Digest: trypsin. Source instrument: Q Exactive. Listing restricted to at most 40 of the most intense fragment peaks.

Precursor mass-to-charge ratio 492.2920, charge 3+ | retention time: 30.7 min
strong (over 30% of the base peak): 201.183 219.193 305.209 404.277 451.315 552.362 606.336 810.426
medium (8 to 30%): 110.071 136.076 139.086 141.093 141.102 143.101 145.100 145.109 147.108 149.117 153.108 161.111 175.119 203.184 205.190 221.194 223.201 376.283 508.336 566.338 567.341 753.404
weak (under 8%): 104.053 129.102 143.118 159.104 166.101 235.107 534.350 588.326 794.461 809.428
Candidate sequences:
  [iTRAQ8plex]-VSDFGLTK[iTRAQ8plex], probability 99%
Monoisotopic mass: 1473.8653 Da
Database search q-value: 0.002
Precursor neutral mass: 1473.854 Da
What each peak is: cleaved tag 305.21, a1 376.28, b1 404.28, y1 451.32, y2-H2O 534.35, y2 552.36, b3-H2O 588.33, b3 606.34, b4 753.40, b5 810.43